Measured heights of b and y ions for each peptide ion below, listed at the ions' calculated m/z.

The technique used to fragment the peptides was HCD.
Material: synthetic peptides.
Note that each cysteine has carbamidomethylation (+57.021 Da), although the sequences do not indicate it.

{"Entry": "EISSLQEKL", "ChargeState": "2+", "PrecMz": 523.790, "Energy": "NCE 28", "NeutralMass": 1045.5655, "peak_mz": [132.102,243.134,260.197,315.695,359.211,389.239,402.727,517.298,630.382,717.414,804.446,915.478], "rel": [0.11,0.16,0.23,0.03,0.02,0.16,0.10,0.24,0.21,0.25,1.00,0.03], "annotation": ["y1","b2","y2","y5²⁺","y6²⁺","y3","y7²⁺","y4","y5","y6","y7","b8"]}

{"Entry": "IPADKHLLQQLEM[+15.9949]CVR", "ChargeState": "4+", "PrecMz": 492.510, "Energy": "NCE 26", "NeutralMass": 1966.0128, "peak_mz": [175.119,211.144,274.187,291.130,331.685,355.652,382.221,388.227,397.208,412.194,419.915,434.218,444.769,462.930,508.798,572.827,581.253,586.299,618.650,629.369,662.362,693.891,710.296,767.408,775.446,823.380,888.530,1016.589], "rel": [0.10,0.05,0.09,0.12,0.01,0.04,0.14,0.03,0.01,0.02,0.04,0.41,0.03,0.02,0.15,1.00,0.79,0.04,0.23,0.28,0.04,0.15,0.53,0.02,0.04,0.07,0.01,0.02], "annotation": ["y1","b2","y2","y4²⁺","b6²⁺","y5²⁺","b10³⁺","b7²⁺","b4","y6²⁺","b11³⁺","y3","b8²⁺","b12³⁺","b9²⁺","b10²⁺","y4","y14³⁺","y15³⁺","b11²⁺","b6","b12²⁺","y5","b13²⁺","b7","y6","b8","b9"]}

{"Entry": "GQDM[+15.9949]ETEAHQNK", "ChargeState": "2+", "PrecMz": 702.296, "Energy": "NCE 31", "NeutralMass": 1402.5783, "peak_mz": [147.113,186.087,261.156,301.114,389.214,526.273,552.243,597.310,609.756,726.353,827.401,956.443,1015.379,1103.479,1218.505,1257.480], "rel": [0.26,0.82,0.55,0.57,0.36,0.71,0.26,0.75,0.54,0.53,1.00,0.63,0.13,0.24,0.61,0.10], "annotation": ["y1","b2","y2","b3","y3","y4","y9²⁺","y5","y10²⁺","y6","y7","y8","b9","y9","y10","b11"]}

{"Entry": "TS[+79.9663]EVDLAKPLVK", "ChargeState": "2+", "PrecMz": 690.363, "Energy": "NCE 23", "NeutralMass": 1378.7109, "peak_mz": [147.113,246.181,456.318,491.818,497.164,556.340,584.413,612.191,655.450,768.534,796.312,883.561,982.630,1233.613], "rel": [0.57,0.13,1.00,0.19,0.15,0.44,0.63,0.12,0.73,0.54,0.13,0.86,0.42,0.19], "annotation": ["y1","y2","y4","y9²⁺","b4","y10²⁺","y5","b5","y6","y7","b7","y8","y9","b11"]}

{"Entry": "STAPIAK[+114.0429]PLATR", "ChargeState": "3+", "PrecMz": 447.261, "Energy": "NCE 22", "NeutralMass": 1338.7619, "peak_mz": [175.119,189.087,260.124,276.167,279.174,347.204,357.177,392.222,400.243,435.761,460.288,470.261,492.303,540.830,557.341,576.348,626.872,783.436,799.478,870.516,983.600], "rel": [0.01,0.15,0.03,0.02,0.31,0.11,0.02,0.07,0.11,0.08,0.06,0.03,0.05,1.00,0.77,0.60,0.03,0.07,0.03,0.07,0.01], "annotation": ["y1","b2","b3","y2","y5²⁺","y3","b4","b7²⁺","y6²⁺","y7²⁺","y4","b5","y8²⁺","y9²⁺","y5","y10²⁺","y11²⁺","b7","y6","y7","y8"]}

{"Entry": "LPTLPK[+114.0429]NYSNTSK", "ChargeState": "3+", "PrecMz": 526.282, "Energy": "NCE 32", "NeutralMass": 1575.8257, "peak_mz": [147.113,211.144,234.145,312.192,335.193,425.276,449.235,528.259,536.267,576.786,633.328,699.331,732.378,764.466,813.374,1055.512,1152.564,1265.648], "rel": [0.12,0.11,0.17,0.26,0.12,0.12,0.13,0.05,0.59,1.00,0.12,0.41,0.15,0.04,0.32,0.07,0.30,0.03], "annotation": ["y1","b2","y2","b3","y3","b4","y4","y8²⁺","y5","y9²⁺","y10²⁺","y6","y12²⁺","b6","y7","y8","y9","y10"]}

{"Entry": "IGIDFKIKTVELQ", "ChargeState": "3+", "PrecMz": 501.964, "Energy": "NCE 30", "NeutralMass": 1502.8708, "peak_mz": [147.076,171.113,260.160,284.197,389.203,399.224,479.800,508.811,546.292,553.334,558.345,610.848,622.866,667.390,674.387,679.408,695.901,717.414,787.471,830.498,915.566,958.593,1016.614,1105.662,1220.688,1244.725], "rel": [1.00,0.24,0.27,0.04,0.02,0.15,0.03,0.03,0.03,0.14,0.03,0.08,0.24,0.07,0.12,0.06,0.54,0.07,0.03,0.11,0.02,0.04,0.01,0.01,0.01,0.11], "annotation": ["y1","b2","y2","b3","y3","b4","y8²⁺","b9²⁺","b5","y9²⁺","b10²⁺","y10²⁺","b11²⁺","y11²⁺","b6","b12²⁺","y12²⁺","y6","b7","y7","b8","y8","b9","y9","y10","b11"]}

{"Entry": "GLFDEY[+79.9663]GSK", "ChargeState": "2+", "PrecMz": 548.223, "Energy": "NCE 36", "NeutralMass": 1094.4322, "peak_mz": [147.113,171.113,234.145,291.166,318.181,463.171,534.196,663.239,778.266,925.334], "rel": [0.22,0.22,0.10,0.29,0.01,0.07,0.50,0.44,1.00,0.60], "annotation": ["y1","b2","y2","y3","b3","y7²⁺","y4","y5","y6","y7"]}

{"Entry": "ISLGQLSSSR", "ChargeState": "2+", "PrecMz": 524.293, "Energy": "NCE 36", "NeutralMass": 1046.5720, "peak_mz": [175.119,201.123,262.151,349.183,371.229,436.215,499.287,549.299,677.358,734.379,847.463,934.495], "rel": [0.06,0.28,0.03,0.08,0.01,0.36,0.02,0.39,0.18,1.00,0.46,0.55], "annotation": ["y1","b2","y2","y3","b4","y4","b5","y5","y6","y7","y8","y9"]}

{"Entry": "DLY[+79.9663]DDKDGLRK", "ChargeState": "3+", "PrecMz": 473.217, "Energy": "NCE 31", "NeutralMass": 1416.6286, "peak_mz": [147.113,229.118,237.163,294.677,303.214,358.724,416.238,416.298,472.148,473.319,473.751,587.175,588.346,595.266,651.808,716.441,831.468], "rel": [0.05,0.07,0.07,0.03,0.03,0.14,0.24,0.02,0.04,0.28,0.14,0.03,0.23,1.00,0.07,0.04,0.03], "annotation": ["y1","b2","y4²⁺","y5²⁺","y2","y6²⁺","y7²⁺","y3","b3","y4","y8²⁺","b4","y5","y9²⁺","y10²⁺","y6","y7"]}

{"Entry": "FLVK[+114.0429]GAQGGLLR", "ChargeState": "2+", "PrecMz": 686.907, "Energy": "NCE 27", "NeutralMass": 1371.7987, "peak_mz": [175.119,261.160,288.203,360.228,458.309,507.296,515.330,556.830,602.366,613.372,643.389,659.388,714.426,730.425,771.447,858.483,1013.585,1112.653], "rel": [0.31,0.36,0.05,0.05,0.04,0.38,0.26,0.74,0.21,0.10,0.15,0.07,0.15,0.08,1.00,0.05,0.53,0.20], "annotation": ["y1","b2","y2","b3","y4","y9²⁺","y5","y10²⁺","b4","y11²⁺","y6","b5","y7","b6","y8","b7","y9","y10"]}